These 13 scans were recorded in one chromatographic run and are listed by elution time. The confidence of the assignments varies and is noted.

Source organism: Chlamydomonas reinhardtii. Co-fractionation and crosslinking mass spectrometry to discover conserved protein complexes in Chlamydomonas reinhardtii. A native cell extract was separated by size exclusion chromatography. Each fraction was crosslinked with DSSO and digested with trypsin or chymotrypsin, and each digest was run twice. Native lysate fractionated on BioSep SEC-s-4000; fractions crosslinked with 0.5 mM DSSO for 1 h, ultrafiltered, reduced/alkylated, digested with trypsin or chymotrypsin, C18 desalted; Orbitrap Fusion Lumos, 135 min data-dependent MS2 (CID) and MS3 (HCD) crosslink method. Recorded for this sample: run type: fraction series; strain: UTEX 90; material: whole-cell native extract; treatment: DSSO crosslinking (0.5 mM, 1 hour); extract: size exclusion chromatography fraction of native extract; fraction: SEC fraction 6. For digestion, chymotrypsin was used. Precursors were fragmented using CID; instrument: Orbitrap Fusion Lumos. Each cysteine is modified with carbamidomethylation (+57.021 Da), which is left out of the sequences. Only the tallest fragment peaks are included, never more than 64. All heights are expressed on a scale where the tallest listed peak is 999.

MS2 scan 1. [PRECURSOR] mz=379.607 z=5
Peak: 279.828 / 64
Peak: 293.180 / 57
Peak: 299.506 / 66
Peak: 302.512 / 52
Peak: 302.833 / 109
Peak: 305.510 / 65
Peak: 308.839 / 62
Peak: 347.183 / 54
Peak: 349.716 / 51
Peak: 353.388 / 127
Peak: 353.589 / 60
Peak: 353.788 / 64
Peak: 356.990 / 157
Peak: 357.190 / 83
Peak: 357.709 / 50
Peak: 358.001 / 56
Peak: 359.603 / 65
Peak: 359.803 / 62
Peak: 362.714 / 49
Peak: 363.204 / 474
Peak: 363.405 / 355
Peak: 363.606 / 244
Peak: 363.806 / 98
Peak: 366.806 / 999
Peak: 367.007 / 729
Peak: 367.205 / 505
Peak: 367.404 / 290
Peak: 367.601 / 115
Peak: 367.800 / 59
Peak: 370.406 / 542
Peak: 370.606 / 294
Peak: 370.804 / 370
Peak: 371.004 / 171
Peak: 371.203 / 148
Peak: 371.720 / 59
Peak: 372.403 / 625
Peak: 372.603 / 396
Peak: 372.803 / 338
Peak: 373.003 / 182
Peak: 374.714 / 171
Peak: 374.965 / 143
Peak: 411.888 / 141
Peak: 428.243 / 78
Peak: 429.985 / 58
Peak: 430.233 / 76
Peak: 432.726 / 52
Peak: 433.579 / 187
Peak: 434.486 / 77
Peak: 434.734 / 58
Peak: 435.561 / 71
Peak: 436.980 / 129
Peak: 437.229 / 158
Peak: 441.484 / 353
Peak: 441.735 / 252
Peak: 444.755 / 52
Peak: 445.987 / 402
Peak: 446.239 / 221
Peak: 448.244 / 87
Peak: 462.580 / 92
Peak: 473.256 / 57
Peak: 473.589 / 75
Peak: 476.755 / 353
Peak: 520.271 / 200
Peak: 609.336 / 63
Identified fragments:
448.244	y7(2+)
476.755	y8(2+)
520.271	y9(2+)
347.183	y9(3+)
428.243	b8(2+)
444.755	y8-CH4SO(2+)
366.806	p-CH4SO(5+)
367.007	p-CH4SO(5+)+i
367.205	p-CH4SO(5+)+2i
367.404	p-CH4SO(5+)+3i
Candidate peptides:
1. [+42.0106]-ANKRKGGTSGNKFRM[+15.9949]AL | 60%
2. none of these | 40%

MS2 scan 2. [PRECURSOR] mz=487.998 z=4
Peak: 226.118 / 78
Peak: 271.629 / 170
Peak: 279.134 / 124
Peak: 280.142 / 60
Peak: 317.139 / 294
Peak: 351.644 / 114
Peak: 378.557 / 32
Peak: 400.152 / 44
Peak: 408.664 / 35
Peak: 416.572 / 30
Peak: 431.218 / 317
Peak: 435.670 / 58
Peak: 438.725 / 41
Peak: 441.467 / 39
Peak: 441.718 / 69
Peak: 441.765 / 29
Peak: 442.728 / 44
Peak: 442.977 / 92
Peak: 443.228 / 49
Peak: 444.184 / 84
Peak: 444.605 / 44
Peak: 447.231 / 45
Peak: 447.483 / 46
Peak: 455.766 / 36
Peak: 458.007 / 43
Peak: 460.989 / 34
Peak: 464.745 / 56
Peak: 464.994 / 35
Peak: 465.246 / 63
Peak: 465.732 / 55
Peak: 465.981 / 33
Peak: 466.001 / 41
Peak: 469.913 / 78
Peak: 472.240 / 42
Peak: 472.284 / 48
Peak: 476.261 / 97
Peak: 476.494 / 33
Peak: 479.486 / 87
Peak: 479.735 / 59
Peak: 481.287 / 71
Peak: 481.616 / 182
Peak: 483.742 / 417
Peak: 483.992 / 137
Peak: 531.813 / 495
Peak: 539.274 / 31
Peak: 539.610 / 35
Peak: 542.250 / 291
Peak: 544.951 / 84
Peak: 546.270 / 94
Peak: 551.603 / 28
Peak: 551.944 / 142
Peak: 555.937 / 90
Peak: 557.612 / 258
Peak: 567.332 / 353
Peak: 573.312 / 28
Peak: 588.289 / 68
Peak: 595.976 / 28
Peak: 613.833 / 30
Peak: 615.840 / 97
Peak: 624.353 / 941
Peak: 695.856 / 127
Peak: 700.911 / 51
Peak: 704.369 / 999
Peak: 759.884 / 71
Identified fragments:
279.134	y2
531.813	y8(2+)
567.332	y9(2+)
378.557	y9(3+)
624.353	y10(2+)
416.572	y10(3+)
704.369	y11(2+)
469.913	y11(3+)
544.951	y13(3+)
317.139	b2
542.250	b4
271.629	b4(2+)
351.644	b5(2+)
408.664	b6(2+)
444.184	b7(2+)
615.840	y10-NH3(2+)
695.856	y11-NH3(2+)
759.884	y12-NH3(2+)
400.152	b6-NH3(2+)
435.670	b7-NH3(2+)
483.742	p-NH3(4+)
226.118	PQ internal
483.992	p-NH3(4+)+i
Candidate peptides:
1. RCPQCNAPKRRFVPY | 90%

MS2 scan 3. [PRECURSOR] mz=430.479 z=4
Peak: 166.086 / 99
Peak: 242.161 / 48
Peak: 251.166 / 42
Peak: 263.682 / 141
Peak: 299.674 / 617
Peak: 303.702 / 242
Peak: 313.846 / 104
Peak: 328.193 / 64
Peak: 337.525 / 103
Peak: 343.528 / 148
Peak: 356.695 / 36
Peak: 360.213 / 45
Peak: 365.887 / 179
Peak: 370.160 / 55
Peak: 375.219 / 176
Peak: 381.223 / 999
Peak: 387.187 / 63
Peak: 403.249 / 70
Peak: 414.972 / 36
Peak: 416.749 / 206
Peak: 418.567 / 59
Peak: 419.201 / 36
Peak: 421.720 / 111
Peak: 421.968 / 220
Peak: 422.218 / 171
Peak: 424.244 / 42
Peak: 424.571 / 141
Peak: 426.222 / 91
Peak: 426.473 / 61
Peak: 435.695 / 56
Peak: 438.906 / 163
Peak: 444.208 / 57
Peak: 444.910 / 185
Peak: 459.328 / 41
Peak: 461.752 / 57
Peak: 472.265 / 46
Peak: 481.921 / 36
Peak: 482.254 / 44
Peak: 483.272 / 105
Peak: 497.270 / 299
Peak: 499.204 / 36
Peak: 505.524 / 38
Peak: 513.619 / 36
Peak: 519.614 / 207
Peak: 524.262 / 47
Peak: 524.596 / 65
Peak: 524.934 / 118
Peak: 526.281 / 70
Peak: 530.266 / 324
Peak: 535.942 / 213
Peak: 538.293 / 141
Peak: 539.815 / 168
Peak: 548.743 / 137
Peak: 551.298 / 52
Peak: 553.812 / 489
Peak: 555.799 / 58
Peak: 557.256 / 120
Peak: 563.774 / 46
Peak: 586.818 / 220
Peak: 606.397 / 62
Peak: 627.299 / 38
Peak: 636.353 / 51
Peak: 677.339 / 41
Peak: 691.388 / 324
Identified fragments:
459.328	y4
606.397	y5
303.702	y5(2+)
416.749	y7(2+)
538.293	y9(2+)
444.910	y11(3+)
387.187	b3
444.208	b7(2+)
557.256	b9(2+)
472.265	y8-H2O(2+)
370.160	b3-NH3
499.204	b4-NH3
627.299	b5-NH3
435.695	b7-NH3(2+)
548.743	b9-NH3(2+)
426.222	p-NH3(4+)
426.473	p-NH3(4+)+i
Candidate peptides:
1. KEEEKNEPEFAKKL | 90%

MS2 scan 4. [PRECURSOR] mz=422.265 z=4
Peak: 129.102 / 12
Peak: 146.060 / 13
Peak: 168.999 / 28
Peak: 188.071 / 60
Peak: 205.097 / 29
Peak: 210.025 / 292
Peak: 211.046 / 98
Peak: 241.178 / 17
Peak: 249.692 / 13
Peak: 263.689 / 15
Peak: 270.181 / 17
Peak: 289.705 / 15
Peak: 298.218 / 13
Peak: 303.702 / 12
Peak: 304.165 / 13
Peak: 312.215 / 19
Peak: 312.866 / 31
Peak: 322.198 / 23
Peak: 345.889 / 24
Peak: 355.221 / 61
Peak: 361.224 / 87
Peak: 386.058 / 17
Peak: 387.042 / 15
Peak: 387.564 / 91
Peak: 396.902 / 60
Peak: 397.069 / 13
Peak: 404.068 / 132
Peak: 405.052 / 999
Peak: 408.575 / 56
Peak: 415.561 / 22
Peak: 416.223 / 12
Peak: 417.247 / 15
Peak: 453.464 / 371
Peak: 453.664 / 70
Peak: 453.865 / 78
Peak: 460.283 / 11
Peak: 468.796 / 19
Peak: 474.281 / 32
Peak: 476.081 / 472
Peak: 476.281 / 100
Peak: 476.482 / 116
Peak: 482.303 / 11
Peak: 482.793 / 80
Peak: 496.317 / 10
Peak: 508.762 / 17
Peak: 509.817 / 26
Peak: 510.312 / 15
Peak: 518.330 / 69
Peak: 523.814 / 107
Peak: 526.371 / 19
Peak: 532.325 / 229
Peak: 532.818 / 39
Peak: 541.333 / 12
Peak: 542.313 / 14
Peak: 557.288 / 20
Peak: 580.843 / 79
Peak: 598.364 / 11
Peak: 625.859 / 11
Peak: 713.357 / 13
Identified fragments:
580.843	y11(2+)
387.564	y11(3+)
526.371	b5
263.689	b5(2+)
312.215	b6(2+)
303.702	b6-NH3(2+)
Candidate peptides:
1. KGKVIPPGQHGLTKLL | 60%
2. none of these | 40%

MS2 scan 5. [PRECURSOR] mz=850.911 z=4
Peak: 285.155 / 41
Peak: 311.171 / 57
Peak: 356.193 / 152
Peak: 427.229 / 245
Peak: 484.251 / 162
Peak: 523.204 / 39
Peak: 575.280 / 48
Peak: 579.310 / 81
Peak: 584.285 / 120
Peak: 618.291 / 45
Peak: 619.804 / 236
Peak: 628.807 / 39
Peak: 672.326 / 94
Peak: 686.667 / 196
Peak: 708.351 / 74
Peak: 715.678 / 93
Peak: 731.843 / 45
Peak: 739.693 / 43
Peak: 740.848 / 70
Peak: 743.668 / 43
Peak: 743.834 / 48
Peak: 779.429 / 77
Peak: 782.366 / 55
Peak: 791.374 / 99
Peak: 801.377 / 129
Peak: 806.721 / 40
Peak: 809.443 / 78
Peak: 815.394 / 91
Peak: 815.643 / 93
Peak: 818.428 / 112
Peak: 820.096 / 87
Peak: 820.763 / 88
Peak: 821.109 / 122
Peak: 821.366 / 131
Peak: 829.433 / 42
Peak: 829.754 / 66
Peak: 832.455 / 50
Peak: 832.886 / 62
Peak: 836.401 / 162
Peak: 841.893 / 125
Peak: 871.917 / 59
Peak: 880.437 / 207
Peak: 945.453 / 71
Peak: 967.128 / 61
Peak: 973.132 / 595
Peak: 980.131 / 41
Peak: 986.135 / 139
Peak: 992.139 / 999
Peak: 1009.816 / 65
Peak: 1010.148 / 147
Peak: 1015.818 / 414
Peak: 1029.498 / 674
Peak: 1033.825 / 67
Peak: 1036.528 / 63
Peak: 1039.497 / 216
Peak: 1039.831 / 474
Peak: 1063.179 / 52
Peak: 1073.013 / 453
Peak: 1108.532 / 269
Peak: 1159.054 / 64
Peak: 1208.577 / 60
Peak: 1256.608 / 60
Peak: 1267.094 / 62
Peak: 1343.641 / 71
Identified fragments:
836.401	y17(2+)
871.917	y18(2+)
945.453	y19(2+)
1029.498	y21(2+)
686.667	y21(3+)
1073.013	y22(2+)
715.678	y22(3+)
1108.532	y23(2+)
1159.054	y24(2+)
806.721	y25(3+)
1267.094	y26(2+)
973.132	y30(3+)
992.139	y31(3+)
1015.818	y32(3+)
1039.497	y33(3+)
1063.179	y34(3+)
815.394	y35(4+)
285.155	b4
356.193	b5
427.229	b6
484.251	b7
1256.608	b15
1343.641	b16
815.643	y35(4+)+i
1039.831	y33(3+)+i
Candidate peptides:
1. AAAAAAGPSTVDTTASPAFAGASSSGASSSERKGEKF | 90%

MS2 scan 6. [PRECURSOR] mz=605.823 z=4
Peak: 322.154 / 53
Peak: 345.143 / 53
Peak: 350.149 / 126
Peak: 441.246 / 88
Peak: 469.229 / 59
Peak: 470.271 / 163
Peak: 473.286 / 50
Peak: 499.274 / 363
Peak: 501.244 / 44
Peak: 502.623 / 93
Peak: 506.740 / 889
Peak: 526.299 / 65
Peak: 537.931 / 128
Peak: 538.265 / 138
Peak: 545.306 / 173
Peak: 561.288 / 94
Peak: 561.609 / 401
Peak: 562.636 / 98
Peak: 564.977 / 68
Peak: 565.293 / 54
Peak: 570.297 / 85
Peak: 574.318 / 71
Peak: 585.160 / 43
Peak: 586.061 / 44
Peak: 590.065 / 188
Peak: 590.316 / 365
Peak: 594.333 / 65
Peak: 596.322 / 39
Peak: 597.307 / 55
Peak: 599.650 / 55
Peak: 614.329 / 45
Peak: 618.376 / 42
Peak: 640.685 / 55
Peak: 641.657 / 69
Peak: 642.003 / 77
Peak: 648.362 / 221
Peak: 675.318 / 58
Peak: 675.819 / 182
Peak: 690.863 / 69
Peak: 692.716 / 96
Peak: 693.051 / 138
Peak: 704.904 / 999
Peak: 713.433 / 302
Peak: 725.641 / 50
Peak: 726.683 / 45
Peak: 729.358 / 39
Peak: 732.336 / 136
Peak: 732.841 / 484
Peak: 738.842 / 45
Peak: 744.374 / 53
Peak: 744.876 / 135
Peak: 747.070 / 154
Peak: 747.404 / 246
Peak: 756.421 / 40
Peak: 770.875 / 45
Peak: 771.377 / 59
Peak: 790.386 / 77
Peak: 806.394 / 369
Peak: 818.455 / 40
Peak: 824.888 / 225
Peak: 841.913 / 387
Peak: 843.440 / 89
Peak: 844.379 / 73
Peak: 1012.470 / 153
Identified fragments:
345.143	y2
501.244	y3
614.329	y4
729.358	y5
844.379	y6
1012.470	y8
506.740	y8(2+)
648.362	b12(2+)
704.904	b13(2+)
470.271	b13(3+)
502.623	b14(3+)
526.299	b15(3+)
640.685	b18(3+)
692.716	b19(3+)
747.070	b20(3+)
596.322	y4-H2O
597.307	y4-NH3
590.316	b11-NH3(2+)
693.051	b19(3+)+i
747.404	b20(3+)+i
Candidate peptides:
1. AKDRRTVNGTPVLPADDLRYY | 90%

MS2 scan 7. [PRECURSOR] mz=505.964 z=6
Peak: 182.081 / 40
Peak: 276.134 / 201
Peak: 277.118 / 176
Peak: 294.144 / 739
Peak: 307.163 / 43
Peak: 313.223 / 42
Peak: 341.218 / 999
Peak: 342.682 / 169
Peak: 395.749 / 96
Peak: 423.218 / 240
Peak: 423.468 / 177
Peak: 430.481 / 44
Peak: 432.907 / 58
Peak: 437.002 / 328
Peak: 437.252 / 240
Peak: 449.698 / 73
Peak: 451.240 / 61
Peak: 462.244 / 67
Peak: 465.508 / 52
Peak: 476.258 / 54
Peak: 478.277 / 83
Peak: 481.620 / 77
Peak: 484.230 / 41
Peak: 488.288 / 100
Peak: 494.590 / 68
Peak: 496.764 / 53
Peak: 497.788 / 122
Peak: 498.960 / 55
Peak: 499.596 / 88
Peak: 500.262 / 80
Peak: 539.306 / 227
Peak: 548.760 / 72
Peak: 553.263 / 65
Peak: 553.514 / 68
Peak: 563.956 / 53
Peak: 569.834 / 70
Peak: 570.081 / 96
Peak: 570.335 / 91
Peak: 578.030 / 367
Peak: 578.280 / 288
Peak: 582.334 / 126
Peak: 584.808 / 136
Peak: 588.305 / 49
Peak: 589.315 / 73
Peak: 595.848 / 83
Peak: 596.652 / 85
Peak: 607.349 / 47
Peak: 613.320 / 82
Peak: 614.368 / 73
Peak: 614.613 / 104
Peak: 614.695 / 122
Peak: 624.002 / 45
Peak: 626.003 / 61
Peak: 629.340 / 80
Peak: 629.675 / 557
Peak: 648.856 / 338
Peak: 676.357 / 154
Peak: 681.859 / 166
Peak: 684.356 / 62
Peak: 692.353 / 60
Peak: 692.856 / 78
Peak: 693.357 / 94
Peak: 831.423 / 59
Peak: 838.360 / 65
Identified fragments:
478.277	y4
395.749	y7(2+)
539.306	y10(2+)
595.848	y11(2+)
570.335	b5
Candidate peptides:
1. TVRNVGKTLVTRTQGTKIASEALKGRVF | 60%
2. none of these | 40%

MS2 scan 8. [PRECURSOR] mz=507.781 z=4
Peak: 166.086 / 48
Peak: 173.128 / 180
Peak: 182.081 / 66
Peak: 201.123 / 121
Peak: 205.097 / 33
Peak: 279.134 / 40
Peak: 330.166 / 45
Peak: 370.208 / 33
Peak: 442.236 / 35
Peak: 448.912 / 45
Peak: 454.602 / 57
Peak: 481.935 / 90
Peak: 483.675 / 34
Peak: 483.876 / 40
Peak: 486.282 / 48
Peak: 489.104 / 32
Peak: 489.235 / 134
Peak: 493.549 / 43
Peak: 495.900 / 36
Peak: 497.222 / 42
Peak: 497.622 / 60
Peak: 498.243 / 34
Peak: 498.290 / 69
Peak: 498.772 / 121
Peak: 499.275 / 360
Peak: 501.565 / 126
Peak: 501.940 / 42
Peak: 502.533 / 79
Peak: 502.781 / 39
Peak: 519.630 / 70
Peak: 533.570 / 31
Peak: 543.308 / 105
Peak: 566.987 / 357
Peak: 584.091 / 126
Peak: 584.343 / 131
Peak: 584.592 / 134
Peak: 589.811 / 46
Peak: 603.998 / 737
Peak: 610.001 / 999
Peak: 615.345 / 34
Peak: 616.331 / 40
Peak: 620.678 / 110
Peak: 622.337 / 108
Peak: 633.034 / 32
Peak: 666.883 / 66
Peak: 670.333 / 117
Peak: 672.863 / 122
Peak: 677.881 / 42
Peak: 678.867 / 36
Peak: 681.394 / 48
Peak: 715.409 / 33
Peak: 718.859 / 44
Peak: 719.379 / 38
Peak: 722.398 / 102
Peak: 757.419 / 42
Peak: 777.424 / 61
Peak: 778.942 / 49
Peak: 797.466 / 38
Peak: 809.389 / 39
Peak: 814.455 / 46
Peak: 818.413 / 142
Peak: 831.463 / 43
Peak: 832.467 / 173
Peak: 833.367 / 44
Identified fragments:
615.345	y12(2+)
672.863	y13(2+)
448.912	y13(3+)
722.398	y14(2+)
481.935	y14(3+)
778.942	y15(2+)
519.630	y15(3+)
814.455	y16(2+)
543.308	y16(3+)
566.987	y17(3+)
610.001	y18(3+)
201.123	b2
330.166	b3
603.998	b18(3+)
173.128	a2
Candidate peptides:
1. SLEAALVDQEAAAARKGKSL | 90%

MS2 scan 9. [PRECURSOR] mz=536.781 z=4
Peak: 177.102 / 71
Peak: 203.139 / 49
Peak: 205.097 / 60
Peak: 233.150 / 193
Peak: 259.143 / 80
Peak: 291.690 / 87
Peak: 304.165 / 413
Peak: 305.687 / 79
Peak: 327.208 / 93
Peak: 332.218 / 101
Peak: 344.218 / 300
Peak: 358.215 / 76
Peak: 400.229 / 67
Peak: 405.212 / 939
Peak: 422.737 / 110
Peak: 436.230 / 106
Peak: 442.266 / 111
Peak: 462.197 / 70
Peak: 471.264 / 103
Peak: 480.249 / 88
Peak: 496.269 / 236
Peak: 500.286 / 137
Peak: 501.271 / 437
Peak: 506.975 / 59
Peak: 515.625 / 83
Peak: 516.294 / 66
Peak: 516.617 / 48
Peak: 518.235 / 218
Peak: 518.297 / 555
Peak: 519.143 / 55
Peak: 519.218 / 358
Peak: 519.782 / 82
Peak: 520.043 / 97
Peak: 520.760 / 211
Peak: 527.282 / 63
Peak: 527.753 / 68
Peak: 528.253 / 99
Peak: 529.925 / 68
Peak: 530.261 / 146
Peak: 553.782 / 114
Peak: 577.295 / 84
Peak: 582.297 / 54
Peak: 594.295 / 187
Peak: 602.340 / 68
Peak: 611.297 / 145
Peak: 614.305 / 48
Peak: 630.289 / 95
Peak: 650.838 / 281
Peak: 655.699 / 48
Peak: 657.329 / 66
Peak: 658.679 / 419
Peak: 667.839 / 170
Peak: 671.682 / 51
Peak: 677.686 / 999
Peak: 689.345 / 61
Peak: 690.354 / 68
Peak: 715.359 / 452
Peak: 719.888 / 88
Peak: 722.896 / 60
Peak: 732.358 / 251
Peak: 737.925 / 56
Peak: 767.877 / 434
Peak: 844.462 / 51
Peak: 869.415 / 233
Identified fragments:
496.269	y8(2+)
553.782	y9(2+)
611.297	y10(2+)
667.839	y11(2+)
732.358	y12(2+)
767.877	y13(2+)
582.297	y15(3+)
400.229	b3
305.687	b5(2+)
519.782	b9(2+)
577.295	b10(2+)
Candidate peptides:
1. RKDPLAEIDDGDRVREIF | 90%

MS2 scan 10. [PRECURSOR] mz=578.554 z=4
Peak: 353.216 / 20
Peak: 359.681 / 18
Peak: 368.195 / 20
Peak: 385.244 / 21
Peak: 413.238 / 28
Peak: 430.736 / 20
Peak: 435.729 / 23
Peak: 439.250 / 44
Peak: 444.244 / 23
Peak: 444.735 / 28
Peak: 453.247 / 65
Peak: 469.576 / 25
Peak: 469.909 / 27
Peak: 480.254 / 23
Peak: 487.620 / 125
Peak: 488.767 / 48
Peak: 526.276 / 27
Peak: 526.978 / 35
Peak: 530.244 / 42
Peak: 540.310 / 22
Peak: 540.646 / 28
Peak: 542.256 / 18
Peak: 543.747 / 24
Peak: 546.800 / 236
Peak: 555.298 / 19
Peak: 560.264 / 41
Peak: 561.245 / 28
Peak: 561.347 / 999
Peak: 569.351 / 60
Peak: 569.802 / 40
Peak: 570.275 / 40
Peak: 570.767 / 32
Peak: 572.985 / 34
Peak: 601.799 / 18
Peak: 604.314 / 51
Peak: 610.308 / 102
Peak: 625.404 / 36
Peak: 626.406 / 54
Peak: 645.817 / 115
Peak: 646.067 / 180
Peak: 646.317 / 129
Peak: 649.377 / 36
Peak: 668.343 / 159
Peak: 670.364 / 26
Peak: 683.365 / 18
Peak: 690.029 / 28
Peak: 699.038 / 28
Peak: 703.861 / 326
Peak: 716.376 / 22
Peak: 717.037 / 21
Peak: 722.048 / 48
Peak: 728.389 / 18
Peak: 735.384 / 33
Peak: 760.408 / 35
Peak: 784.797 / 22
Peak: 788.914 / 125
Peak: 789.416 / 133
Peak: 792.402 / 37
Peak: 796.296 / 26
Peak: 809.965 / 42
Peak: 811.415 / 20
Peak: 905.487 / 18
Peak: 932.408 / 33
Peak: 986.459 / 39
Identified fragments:
546.800	y8(2+)
604.314	y9(2+)
668.343	y10(2+)
703.861	y11(2+)
469.576	y11(3+)
760.408	y12(2+)
788.914	y13(2+)
526.276	y13(3+)
722.048	y18(3+)
735.384	b6
368.195	b6(2+)
792.402	b7
905.487	b8
453.247	b8(2+)
488.767	b9(2+)
610.308	b11(2+)
359.681	b6-NH3(2+)
444.244	b8-H2O(2+)
444.735	b8-NH3(2+)
480.254	b9-NH3(2+)
601.799	b11-NH3(2+)
469.909	y11(3+)+i
789.416	y13(2+)+i
Candidate peptides:
1. FPKFSQGLAQDPTTRRIWY | 90%

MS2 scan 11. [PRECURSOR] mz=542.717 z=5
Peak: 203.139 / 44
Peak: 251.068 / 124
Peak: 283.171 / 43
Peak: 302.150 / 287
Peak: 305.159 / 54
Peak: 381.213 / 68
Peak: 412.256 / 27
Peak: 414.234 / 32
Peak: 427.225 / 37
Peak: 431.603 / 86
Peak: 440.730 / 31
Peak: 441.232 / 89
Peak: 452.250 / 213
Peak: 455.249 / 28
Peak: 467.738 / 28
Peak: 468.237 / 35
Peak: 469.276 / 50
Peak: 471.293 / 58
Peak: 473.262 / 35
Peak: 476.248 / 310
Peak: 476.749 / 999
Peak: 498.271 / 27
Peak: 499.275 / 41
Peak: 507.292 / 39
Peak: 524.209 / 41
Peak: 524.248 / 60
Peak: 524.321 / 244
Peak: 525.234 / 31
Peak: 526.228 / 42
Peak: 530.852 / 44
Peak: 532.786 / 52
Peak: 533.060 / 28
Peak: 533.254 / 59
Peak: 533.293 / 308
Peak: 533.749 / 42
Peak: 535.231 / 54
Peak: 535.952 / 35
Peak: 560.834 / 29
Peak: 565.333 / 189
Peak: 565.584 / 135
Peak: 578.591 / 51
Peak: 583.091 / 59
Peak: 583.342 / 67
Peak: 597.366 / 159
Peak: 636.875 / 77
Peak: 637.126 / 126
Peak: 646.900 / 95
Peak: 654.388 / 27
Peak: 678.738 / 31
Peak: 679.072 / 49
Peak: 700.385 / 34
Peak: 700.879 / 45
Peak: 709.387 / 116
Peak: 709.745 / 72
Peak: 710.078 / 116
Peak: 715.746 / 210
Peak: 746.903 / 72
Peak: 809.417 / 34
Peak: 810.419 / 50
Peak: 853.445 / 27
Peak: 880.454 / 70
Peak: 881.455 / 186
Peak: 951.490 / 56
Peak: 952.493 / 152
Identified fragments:
381.213	y3
452.250	y4
565.333	y5
283.171	y5(2+)
709.387	y13(2+)
473.262	y13(3+)
597.366	b12(2+)
646.900	b13(2+)
431.603	b13(3+)
715.746	b21(3+)
700.385	y13-H2O(2+)
700.879	y13-NH3(2+)
Candidate peptides:
1. AKKVLVSPEVAAVPLKDVDGQLASKF | 60%
2. none of these | 40%

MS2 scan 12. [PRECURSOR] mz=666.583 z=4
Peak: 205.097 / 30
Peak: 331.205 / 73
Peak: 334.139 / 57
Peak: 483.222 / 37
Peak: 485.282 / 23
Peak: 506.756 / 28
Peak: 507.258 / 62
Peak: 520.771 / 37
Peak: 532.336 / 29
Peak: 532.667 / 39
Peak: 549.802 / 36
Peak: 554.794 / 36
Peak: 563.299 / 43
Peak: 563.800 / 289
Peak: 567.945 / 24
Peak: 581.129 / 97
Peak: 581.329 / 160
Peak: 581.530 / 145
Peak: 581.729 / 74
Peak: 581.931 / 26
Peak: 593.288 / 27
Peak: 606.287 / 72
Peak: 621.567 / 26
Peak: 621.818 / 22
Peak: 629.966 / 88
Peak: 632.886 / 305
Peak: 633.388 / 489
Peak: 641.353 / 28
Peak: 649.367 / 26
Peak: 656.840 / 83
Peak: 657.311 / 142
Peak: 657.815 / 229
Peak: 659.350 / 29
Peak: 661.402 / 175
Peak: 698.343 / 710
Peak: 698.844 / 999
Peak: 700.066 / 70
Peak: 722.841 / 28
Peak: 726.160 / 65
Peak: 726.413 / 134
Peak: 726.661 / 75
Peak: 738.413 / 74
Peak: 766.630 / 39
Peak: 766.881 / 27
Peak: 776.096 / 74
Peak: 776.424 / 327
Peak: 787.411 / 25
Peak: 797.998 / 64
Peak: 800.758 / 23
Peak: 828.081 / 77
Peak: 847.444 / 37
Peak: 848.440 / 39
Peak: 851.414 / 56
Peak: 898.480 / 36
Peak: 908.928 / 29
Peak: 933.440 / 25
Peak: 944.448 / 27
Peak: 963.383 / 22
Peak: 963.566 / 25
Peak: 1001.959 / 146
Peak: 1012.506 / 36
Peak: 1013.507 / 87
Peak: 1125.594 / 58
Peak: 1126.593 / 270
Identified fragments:
661.402	y5
331.205	y5(2+)
776.424	y6
520.771	b10(2+)
722.841	b13(2+)
851.414	b15(2+)
567.945	b15(3+)
908.928	b16(2+)
606.287	b16(3+)
944.448	b17(2+)
629.966	b17(3+)
1001.959	b18(2+)
828.081	b22(3+)
Candidate peptides:
1. GREEAAEALIEQM[+15.9949]TRDADPIIRY | 90%

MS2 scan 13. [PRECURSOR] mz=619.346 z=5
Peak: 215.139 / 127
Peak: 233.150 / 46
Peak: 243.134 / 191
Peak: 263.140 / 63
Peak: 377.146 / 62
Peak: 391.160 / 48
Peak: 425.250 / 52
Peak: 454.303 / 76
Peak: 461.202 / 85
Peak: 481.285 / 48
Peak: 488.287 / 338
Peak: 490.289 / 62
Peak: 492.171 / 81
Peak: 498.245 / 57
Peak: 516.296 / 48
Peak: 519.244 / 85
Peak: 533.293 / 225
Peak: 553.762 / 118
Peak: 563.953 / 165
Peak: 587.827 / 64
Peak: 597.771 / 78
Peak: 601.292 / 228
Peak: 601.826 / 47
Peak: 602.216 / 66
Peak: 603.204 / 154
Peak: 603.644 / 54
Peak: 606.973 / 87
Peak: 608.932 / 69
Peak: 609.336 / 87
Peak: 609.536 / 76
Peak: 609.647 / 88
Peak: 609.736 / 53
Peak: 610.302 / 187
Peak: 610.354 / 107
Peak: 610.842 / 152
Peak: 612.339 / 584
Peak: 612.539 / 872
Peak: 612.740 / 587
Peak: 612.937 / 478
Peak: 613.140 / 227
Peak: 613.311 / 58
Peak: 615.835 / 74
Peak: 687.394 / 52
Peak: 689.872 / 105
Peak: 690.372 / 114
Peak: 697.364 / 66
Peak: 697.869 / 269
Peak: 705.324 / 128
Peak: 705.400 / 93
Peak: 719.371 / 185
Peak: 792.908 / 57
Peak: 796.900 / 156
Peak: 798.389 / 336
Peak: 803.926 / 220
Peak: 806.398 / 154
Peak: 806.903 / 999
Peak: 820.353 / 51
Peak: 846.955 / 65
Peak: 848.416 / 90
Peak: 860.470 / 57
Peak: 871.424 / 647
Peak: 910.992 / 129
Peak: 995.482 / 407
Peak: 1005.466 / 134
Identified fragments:
689.872	y13(2+)
803.926	y15(2+)
860.470	y16(2+)
910.992	y17(2+)
516.296	b9(2+)
687.394	b12(2+)
690.372	y13(2+)+i
Candidate peptides:
1. KIVKDFTAQIQTLDIPGEVKKGYSPIGF | 60%
2. none of these | 40%